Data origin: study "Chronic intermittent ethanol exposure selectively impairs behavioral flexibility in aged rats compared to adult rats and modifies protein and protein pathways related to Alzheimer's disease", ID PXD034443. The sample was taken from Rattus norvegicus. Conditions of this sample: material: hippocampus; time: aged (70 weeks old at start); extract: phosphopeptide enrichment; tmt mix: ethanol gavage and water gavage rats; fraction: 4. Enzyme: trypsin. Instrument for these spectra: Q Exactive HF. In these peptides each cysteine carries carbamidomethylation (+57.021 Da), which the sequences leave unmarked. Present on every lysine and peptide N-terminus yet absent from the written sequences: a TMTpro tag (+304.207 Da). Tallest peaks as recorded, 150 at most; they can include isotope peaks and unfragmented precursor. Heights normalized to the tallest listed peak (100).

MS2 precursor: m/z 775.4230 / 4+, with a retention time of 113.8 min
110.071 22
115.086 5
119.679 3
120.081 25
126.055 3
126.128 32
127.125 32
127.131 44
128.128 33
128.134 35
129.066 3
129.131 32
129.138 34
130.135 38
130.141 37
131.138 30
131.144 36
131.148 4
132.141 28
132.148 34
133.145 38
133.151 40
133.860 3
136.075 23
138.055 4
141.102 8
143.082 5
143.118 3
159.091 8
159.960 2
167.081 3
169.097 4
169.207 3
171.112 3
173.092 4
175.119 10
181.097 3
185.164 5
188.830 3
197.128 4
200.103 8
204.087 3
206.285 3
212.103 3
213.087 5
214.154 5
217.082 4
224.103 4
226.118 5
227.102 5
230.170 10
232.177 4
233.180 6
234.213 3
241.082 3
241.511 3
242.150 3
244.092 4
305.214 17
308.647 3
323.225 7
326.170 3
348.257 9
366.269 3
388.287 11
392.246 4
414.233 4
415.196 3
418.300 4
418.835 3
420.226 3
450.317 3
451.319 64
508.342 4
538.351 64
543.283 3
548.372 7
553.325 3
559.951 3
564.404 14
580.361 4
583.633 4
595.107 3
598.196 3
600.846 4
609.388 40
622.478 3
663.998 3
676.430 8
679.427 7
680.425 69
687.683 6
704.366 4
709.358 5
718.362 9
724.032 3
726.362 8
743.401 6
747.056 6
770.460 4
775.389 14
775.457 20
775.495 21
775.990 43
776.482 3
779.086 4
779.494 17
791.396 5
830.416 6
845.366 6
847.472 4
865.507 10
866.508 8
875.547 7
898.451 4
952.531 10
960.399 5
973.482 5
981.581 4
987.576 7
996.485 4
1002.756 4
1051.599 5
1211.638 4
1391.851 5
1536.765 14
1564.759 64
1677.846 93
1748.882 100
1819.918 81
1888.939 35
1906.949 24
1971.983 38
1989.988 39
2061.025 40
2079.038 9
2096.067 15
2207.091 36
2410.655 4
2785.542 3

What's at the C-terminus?
The residue is lysine (K).

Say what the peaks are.
451.319 [y1], 538.351 [y2], 609.388 [y3], 680.425 [y4], 779.494 [y5], 726.362 [b3], 952.531 [b5], 1051.599 [b6], 1211.638 [b7], 718.362 [b9(2+)], 1564.759 [b10], 1677.846 [b11], 1748.882 [b12], 1819.918 [b13], 1906.949 [b14], 2079.038 [b16], 2207.091 [b17], 875.547 [y6-NH3], 709.358 [b9-H2O(2+)], 830.416 [b11-H2O(2+)], 1888.939 [b14-H2O], 1989.988 [b15-H2O], 2061.025 [b16-H2O], 1536.765 [a10], 115.086 [int AA-CO], 143.082 [int AA], 143.118 [int VA-CO], 171.112 [int VA], 173.092 [int TA], 200.103 [int AQ], 214.154 [int QL-CO], 242.150 [int QL], 414.233 [int TAQL], 110.071 [imm. H], 136.075 [imm. Y], 305.214 [tag ion], 126.128 [tag reporter], 127.125 [tag reporter], 127.131 [tag reporter], 128.128 [tag reporter], 128.134 [tag reporter], 129.131 [tag reporter], 129.138 [tag reporter], 130.135 [tag reporter], 130.141 [tag reporter], 131.138 [tag reporter], 131.144 [tag reporter], 131.148 [tag reporter], 132.141 [tag reporter], 132.148 [tag reporter], 133.145 [tag reporter], 133.151 [tag reporter]

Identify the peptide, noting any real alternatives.
YEELIVCSHEIAASTAQLVAASK - very strong, 99%

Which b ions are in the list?
b3, b5, b6, b7, b9, b10, b11, b12, b13, b14, b16 and b17.